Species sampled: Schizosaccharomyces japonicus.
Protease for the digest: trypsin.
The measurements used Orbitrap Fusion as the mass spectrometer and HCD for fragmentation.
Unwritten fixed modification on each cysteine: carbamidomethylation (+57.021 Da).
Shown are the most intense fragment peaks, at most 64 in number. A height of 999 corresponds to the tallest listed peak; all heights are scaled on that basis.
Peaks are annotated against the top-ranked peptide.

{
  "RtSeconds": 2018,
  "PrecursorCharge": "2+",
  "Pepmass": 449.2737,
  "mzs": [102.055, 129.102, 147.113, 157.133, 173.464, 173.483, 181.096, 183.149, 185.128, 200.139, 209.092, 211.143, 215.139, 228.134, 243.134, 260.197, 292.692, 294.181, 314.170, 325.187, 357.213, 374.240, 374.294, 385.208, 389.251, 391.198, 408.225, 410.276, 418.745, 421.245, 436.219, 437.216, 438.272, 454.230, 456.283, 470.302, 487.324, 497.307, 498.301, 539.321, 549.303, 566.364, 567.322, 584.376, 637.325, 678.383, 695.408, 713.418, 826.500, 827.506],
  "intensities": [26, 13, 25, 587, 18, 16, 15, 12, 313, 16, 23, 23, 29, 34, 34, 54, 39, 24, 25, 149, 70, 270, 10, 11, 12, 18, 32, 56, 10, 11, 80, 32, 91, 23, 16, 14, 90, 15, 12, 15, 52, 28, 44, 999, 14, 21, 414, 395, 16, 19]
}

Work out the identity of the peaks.
imm. E (102.06); y1-H2O (129.10); y1 (147.11); a2 (157.13); internal PI-CO (183.15); b2 (185.13); internal IN-CO (200.14); internal PI (211.14); internal LE-CO (215.14); internal IN (228.13); internal LE (243.13); y2 (260.20); y5++ (292.69); b3 (314.17); internal PIN (325.19); y6++ (357.21); y3 (374.24); internal PINL (438.27); internal EPIN (454.23); y4-NH3 (470.30); y4 (487.32); y5 (584.38); y6-H2O (695.41); y6 (713.42); y7 (826.50)

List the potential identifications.
ALEPINLK [0.99]

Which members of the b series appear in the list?
b2 and b3.

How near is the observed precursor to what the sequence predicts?
The theoretical m/z is 449.2738, which gives an error of -0.3 ppm.